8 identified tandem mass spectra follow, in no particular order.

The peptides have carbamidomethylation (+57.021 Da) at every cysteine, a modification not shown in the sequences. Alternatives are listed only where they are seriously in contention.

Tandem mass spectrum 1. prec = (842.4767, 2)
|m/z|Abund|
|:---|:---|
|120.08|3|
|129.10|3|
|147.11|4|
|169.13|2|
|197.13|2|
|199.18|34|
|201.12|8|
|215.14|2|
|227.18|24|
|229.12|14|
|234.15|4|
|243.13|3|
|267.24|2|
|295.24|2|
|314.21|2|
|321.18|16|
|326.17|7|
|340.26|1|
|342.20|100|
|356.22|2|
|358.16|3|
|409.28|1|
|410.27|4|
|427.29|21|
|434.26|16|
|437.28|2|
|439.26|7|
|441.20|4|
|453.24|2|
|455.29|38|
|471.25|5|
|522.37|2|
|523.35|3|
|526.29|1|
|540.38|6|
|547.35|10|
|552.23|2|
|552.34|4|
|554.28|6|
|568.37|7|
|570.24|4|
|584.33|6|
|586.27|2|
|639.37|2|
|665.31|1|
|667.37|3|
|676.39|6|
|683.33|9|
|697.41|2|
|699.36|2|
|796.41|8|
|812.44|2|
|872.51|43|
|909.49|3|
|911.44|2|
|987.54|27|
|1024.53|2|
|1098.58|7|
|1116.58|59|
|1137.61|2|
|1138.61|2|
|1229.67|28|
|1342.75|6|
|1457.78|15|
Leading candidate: LLDLIEDPVEIISSK
P(correct): 99%
Close rivals: -
Mods: none
Chemical formula: C76H130N16O26
Annotated peaks:
- 129.10: y1-H2O+
- 147.11: y1+
- 169.13: internal PV-CO
- 197.13: internal PV
- 199.18: a2+
- 201.12: internal IS
- 215.14: internal IE-CO
- 227.18: b2+
- 229.12: internal LD
- 234.15: y2+
- 243.13: internal IE
- 314.21: a3+
- 321.18: y3+
- 326.17: internal PVE
- 342.20: b3+
- 356.22: internal LIE
- 358.16: internal IED
- 427.29: a4+
- 434.26: y4+
- 437.28: b4-H2O+
- 439.26: internal PVEI
- 441.20: internal EDPV
- 455.29: b4+
- 471.25: internal DLIE
- 540.38: a5+
- 547.35: y5+
- 552.34: internal PVEII
- 568.37: b5+
- 639.37: internal PVEIIS
- 676.39: y6+
- 697.41: b6+
- 812.44: b7+
- 872.51: y8+
- 909.49: b8+
- 987.54: y9+
- 1098.58: y10-H2O+
- 1116.58: y10+
- 1137.61: b10+
- 1229.67: y11+
- 1342.75: y12+
- 1457.78: y13+

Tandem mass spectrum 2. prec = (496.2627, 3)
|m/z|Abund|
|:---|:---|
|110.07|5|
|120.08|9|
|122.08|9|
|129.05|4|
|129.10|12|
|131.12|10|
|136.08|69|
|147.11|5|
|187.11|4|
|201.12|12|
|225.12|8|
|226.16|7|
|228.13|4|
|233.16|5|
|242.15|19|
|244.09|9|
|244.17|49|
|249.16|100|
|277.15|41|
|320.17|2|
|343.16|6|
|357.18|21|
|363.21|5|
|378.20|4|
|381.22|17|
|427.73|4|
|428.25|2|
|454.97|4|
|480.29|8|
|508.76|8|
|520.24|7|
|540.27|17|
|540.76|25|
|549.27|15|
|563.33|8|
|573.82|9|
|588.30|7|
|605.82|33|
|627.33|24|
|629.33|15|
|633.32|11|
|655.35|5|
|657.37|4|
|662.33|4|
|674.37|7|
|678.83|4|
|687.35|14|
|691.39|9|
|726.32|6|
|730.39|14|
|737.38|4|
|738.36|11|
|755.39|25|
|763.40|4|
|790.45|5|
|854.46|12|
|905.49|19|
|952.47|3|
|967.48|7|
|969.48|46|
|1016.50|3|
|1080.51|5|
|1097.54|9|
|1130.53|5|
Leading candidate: IYLQDVQM[Oxidation]VHPK
P(correct): 99%
Close rivals: -
Mods: oxidation on M8
Chemical formula: C67H107N17O19S
Annotated peaks:
- 110.07: imm. H
- 129.10: y1-H2O+
- 136.08: imm. Y
- 147.11: y1+
- 226.16: y2-H2O+
- 228.13: internal VQ
- 242.15: internal LQ
- 244.09: internal QD
- 244.17: y2+
- 249.16: a2+
- 277.15: b2+
- 343.16: internal QDV
- 357.18: internal LQD
- 363.21: y3-H2O+
- 378.20: y6++
- 381.22: y3+
- 427.73: y7++
- 480.29: y4+
- 540.27: y9-H2O++
- 540.76: y9-NH3++
- 549.27: y9++
- 563.33: y5-CH4SO+
- 573.82: y10-CH4SO++
- 605.82: y10++
- 627.33: y5+
- 633.32: b5+
- 655.35: y11-CH4SO++
- 662.33: b11-NH3++
- 678.83: y11-NH3++
- 687.35: y11++
- 691.39: y6-CH4SO+
- 738.36: y6-NH3+
- 755.39: y6+
- 790.45: y7-CH4SO+
- 854.46: y7+
- 905.49: y8-CH4SO+
- 969.48: y8+
- 1080.51: y9-NH3+
- 1097.54: y9+

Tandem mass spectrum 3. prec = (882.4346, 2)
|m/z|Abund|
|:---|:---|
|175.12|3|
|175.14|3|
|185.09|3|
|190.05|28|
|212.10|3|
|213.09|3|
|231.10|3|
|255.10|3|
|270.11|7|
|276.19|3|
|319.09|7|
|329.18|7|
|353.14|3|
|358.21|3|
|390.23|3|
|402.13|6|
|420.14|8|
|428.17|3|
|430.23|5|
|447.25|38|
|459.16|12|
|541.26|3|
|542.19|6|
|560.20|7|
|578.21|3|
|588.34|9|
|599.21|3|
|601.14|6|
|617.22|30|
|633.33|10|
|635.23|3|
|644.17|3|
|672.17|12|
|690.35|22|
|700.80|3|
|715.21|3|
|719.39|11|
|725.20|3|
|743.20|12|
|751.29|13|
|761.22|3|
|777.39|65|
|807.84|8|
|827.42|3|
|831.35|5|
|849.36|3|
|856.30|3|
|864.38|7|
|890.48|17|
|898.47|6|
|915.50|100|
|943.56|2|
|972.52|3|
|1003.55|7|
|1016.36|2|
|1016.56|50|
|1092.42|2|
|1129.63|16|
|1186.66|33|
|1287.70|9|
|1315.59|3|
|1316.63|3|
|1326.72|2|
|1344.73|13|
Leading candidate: [Acetyl]-M[Oxidation]ETGTGLTPVMTQALR
P(correct): 99%
Close rivals: -
Mods: acetylation on the N-terminus and oxidation on M1
Chemical formula: C73H126N20O26S2
Annotated peaks:
- 175.12: y1+
- 190.05: b1+
- 213.09: internal ET-H2O
- 231.10: internal ET
- 255.10: b2-CH4SO+
- 319.09: b2+
- 329.18: internal GTGL
- 402.13: b3-H2O+
- 420.14: b3+
- 459.16: b4-H2O+
- 560.20: b5-H2O+
- 578.21: b5+
- 588.34: y5+
- 617.22: b6-H2O+
- 635.23: b6+
- 719.39: y6+
- 831.35: b8-H2O+
- 849.36: b8+
- 898.47: y8-NH3+
- 915.50: y8+
- 1016.56: y9+
- 1129.63: y10+
- 1186.66: y11+
- 1287.70: y12+
- 1326.72: y13-H2O+
- 1344.73: y13+

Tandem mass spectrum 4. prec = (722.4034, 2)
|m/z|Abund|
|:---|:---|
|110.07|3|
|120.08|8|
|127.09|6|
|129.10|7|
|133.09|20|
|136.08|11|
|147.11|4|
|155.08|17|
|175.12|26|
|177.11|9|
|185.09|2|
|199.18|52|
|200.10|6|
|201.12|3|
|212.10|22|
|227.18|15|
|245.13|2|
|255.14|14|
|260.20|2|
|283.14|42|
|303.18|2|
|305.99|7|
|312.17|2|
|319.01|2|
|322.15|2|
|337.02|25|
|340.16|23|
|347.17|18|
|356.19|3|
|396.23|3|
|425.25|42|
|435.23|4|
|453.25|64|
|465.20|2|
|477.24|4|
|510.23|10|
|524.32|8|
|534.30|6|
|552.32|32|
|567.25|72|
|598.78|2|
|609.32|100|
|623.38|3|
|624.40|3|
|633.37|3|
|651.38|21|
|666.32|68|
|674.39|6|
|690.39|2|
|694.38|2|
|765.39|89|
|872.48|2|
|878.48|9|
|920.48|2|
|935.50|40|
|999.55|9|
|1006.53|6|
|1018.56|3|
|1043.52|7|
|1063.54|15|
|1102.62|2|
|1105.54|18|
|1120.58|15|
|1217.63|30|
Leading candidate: LIPGGAGIVVGYGDR
P(correct): 99%
Close rivals: -
Mods: none
Chemical formula: C65H106N18O19
Annotated peaks:
- 127.09: internal PG-CO
- 136.08: imm. Y
- 155.08: internal PG
- 175.12: y1+
- 199.18: a2+
- 212.10: internal PGG
- 227.18: b2+
- 283.14: internal PGGA
- 340.16: internal PGGAG
- 347.17: y3+
- 453.25: internal PGGAGI
- 510.23: y4+
- 567.25: y5+
- 609.32: y13++
- 666.32: y6+
- 765.39: y7+
- 878.48: y8+
- 935.50: y9+
- 1006.53: y10+
- 1063.54: y11+
- 1120.58: y12+
- 1217.63: y13+

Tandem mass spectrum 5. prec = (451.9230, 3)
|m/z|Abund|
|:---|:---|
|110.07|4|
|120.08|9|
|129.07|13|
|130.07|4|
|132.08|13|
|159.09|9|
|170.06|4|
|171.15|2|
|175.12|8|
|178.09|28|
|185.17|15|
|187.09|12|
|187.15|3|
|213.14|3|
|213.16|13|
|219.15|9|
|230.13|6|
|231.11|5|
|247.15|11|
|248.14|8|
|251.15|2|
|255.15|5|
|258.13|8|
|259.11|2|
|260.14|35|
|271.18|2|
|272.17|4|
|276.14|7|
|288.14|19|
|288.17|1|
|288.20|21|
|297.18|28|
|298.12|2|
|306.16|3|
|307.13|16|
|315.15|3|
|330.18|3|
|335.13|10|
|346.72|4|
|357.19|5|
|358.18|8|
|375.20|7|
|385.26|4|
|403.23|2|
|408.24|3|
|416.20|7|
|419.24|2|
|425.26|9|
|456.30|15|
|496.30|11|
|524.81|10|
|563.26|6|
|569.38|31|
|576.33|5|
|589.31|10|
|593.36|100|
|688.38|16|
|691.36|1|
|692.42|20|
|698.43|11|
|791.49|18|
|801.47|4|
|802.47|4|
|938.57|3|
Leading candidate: TWQFVVPAHLR
P(correct): 99%
Close rivals: -
Mods: none
Chemical formula: C65H96N18O14
Annotated peaks:
- 110.07: imm. H
- 120.08: imm. F
- 159.09: imm. W
- 175.12: y1+
- 213.14: y3++
- 219.15: internal FV-CO
- 247.15: internal FV
- 248.14: internal QF-CO
- 251.15: internal HL
- 260.14: a2+
- 271.18: y2-NH3+
- 276.14: internal QF
- 288.14: b2+
- 288.20: y2+
- 297.18: y5++
- 306.16: internal PAH
- 315.15: internal WQ
- 346.72: y6++
- 375.20: internal QFV
- 408.24: y3-NH3+
- 416.20: b3+
- 419.24: internal PAHL
- 425.26: y3+
- 496.30: y4+
- 563.26: b4+
- 576.33: y5-NH3+
- 593.36: y5+
- 692.42: y6+
- 791.49: y7+
- 938.57: y8+

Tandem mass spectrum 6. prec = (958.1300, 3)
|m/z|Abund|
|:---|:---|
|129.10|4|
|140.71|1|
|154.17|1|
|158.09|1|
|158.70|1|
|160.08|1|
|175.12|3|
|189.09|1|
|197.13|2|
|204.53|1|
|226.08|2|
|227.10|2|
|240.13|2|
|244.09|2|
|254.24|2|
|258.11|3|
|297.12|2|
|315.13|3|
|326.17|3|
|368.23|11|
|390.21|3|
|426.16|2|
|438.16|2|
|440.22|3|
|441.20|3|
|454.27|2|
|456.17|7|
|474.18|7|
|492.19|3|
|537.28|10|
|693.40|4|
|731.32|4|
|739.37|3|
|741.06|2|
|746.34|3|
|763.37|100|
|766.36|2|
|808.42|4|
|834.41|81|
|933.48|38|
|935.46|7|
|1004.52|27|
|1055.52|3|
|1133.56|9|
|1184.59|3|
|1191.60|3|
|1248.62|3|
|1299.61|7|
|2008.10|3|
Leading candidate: STSSEPAAKPEVDPVENEAVAPEFTNR selected as M+1
P(correct): 90%
Close rivals: -
Mods: none
Chemical formula: C122H191N33O47
Annotated peaks:
- 158.09: y1-NH3+
- 175.12: y1+
- 189.09: b2+
- 197.13: internal PV
- 226.08: internal EN-H2O
- 227.10: internal EP
- 240.13: internal PAA
- 244.09: internal EN
- 258.11: b3-H2O+
- 297.12: internal NEA-H2O
- 315.13: internal NEA
- 326.17: internal PEV
- 368.23: internal PAAK
- 390.21: y3+
- 440.22: internal PVEN
- 441.20: internal PEVD
- 454.27: internal KPEV
- 474.18: b5-H2O+
- 492.19: b5+
- 537.28: y4+
- 731.32: b8+
- 739.37: b15-H2O++
- 763.37: y6+
- 834.41: y7+
- 933.48: y8+
- 1004.52: y9+
- 1133.56: y10+
- 1299.61: b13+

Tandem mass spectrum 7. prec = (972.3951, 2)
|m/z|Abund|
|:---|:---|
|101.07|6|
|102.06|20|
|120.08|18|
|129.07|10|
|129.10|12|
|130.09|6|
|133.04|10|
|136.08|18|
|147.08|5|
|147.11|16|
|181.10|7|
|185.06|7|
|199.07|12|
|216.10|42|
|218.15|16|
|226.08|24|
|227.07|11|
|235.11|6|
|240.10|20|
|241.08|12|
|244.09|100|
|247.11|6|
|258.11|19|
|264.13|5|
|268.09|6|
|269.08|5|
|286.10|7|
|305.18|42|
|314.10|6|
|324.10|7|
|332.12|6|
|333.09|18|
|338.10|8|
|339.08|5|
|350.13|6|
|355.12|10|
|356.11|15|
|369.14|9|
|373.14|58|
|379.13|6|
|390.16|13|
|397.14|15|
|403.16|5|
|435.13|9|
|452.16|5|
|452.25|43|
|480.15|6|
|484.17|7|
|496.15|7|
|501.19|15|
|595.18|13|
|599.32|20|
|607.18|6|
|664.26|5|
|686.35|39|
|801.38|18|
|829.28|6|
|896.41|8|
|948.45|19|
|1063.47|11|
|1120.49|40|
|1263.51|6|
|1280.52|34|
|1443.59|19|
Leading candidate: NEEQYCGDFDSFFSAK
P(correct): 99%
Close rivals: -
Mods: only the fixed ones
Chemical formula: C85H114N20O31S
Annotated peaks:
- 101.07: imm. Q
- 102.06: imm. E
- 120.08: imm. F
- 129.10: y1-H2O+
- 130.09: y1-NH3+
- 133.04: imm. C(cam)
- 136.08: imm. Y
- 147.11: y1+
- 216.10: a2+
- 218.15: y2+
- 226.08: b2-H2O+
- 227.07: b2-NH3+
- 235.11: internal SF
- 240.10: internal EQ-H2O
- 244.09: b2+
- 258.11: internal EQ
- 305.18: y3+
- 324.10: internal YC
- 332.12: internal FDS-H2O
- 333.09: internal CGD
- 350.13: internal FDS
- 355.12: b3-H2O+
- 356.11: b3-NH3+
- 373.14: b3+
- 452.16: internal QYC
- 452.25: y4+
- 480.15: internal CGDF
- 484.17: b4-NH3+
- 496.15: internal YCGD
- 501.19: b4+
- 599.32: y5+
- 664.26: b5+
- 686.35: y6+
- 801.38: y7+
- 948.45: y8+
- 1063.47: y9+
- 1120.49: y10+
- 1280.52: y11+
- 1443.59: y12+

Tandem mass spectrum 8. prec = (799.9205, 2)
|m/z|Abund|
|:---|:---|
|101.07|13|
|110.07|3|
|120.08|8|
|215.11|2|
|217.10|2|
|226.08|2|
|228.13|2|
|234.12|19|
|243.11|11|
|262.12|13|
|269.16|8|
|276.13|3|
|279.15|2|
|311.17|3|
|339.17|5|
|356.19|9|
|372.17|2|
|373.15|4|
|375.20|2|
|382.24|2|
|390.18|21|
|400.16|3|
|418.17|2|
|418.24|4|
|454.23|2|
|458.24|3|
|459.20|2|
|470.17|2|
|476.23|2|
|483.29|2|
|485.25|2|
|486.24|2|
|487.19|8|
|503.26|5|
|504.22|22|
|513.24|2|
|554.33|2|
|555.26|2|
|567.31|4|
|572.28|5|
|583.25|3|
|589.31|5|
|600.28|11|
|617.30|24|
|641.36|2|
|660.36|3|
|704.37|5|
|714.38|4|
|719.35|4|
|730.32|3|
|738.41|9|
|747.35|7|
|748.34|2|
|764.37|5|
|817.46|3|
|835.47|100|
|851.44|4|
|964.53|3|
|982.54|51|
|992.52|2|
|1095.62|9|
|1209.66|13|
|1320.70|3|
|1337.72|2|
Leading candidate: NFQNIFPPSATLHL
P(correct): 99%
Close rivals: -
Mods: none
Chemical formula: C75H111N19O20
Annotated peaks:
- 101.07: imm. Q
- 110.07: imm. H
- 120.08: imm. F
- 215.11: internal QN-CO
- 228.13: internal NI
- 234.12: a2+
- 243.11: internal QN
- 262.12: b2+
- 269.16: y2+
- 276.13: internal FQ
- 356.19: internal QNI
- 372.17: b3-H2O+
- 373.15: b3-NH3+
- 375.20: internal NIF
- 382.24: y3+
- 390.18: b3+
- 418.24: y8++
- 454.23: internal PPSAT
- 476.23: a4+
- 483.29: y4+
- 487.19: b4-NH3+
- 503.26: internal FQNI
- 504.22: b4+
- 554.33: y5+
- 567.31: internal PPSATL
- 589.31: a5+
- 600.28: b5-NH3+
- 617.30: b5+
- 641.36: y6+
- 660.36: y12-H2O++
- 738.41: y7+
- 747.35: b6-NH3+
- 764.37: b6+
- 817.46: y8-H2O+
- 835.47: y8+
- 964.53: y9-H2O+
- 982.54: y9+
- 1095.62: y10+
- 1209.66: y11+
- 1320.70: y12-NH3+
- 1337.72: y12+

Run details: Sample source (organism): Homo sapiens. Precursors were fragmented using HCD.